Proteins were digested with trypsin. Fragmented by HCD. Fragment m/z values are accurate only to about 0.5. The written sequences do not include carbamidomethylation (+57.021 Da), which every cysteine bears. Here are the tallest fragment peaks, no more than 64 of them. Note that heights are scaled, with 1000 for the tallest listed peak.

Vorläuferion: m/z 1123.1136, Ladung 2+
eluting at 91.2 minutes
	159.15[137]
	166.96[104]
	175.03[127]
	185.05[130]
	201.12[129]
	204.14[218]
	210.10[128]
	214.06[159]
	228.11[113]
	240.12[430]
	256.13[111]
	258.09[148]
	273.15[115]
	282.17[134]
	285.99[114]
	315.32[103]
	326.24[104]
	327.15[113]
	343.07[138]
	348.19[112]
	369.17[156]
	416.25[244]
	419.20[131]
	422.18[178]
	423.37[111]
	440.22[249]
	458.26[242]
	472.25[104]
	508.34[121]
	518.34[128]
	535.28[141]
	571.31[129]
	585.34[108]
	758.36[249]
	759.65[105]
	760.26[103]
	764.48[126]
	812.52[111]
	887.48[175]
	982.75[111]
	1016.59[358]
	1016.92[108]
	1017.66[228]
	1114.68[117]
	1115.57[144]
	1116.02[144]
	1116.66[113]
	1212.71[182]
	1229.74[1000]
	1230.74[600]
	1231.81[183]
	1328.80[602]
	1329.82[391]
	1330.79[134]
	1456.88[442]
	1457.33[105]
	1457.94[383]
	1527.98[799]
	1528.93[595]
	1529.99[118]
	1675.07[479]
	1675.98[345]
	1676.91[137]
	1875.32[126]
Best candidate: ASVISLFAKVNVEEVGGEALGR
Assignment confidence: toss-up, 50%
Lower-ranked matches: ASVLSLFAKVNVEEVGGEALGR, toss-up, 50%
Mass alone cannot separate the I and L versions.
Fragment assignments, assuming the first: 175.03 -> y1+; 416.25 -> y4+; 758.36 -> y8+; 887.48 -> y9+; 1115.57 -> y11+; 1328.80 -> y13+; 1456.88 -> y14+; 1527.98 -> y15+; 764.48 -> y15++; 1675.07 -> y16+; 159.15 -> b2+; 258.09 -> b3+; 458.26 -> b5+; 571.31 -> b6+; 214.06 -> y2-H2O+; 327.15 -> y3-H2O+; 585.34 -> y6-NH3+; 240.12 -> b3-H2O+; 440.22 -> b5-H2O+; 1016.59 -> y10+ or b10+; 1212.71 -> b12-NH3+ or y12-NH3+; 1229.74 -> y12+ or b12+; 1329.82 -> y13+ iso1; 1528.93 -> y15+ iso1; 1675.98 -> y16+ iso1